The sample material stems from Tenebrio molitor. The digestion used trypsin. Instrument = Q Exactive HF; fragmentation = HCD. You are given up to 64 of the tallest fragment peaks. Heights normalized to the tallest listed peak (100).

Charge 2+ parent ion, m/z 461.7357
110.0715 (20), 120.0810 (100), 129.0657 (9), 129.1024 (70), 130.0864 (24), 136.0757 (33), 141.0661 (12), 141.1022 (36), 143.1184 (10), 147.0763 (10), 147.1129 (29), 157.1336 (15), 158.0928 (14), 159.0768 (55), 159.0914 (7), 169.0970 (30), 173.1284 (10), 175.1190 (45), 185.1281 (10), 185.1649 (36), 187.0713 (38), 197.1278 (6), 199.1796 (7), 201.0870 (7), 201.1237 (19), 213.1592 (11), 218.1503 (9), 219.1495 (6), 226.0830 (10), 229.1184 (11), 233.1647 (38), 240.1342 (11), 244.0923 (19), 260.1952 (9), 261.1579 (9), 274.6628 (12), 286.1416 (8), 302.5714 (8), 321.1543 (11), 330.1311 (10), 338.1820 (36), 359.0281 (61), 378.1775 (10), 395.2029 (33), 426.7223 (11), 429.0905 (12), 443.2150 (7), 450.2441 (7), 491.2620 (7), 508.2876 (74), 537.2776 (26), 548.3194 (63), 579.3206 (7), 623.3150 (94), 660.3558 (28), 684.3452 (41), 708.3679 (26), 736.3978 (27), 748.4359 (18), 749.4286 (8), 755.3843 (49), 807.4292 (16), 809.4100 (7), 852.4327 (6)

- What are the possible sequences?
  1. DAIDIGYR | 99%

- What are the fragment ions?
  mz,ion
623.3150,y5
508.2876,y4
159.0768,a2
175.1190,y1
187.0713,b2
338.1820,y2
136.0757,imm Y
395.2029,y3
736.3978,y6
807.4292,y7
158.0928,y1-NH3
321.1543,y2-NH3
378.1775,y3-NH3
286.1416,internal DIG
491.2620,y4-NH3

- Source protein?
  NADP-dependent oxidoreductase domain-containing protein (GEV33_014433, A0A8J6L751), residues 36 to 43 (not unique: other genes encoding it, 1).

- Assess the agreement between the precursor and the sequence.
  Theoretical m/z 461.7351; mass error +1.4 ppm.

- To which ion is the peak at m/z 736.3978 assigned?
  The ion at m/z 736.3978 is y6, corresponding to the last 6 residues (IDIGYR), charge 1+.

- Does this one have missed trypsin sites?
  There are none.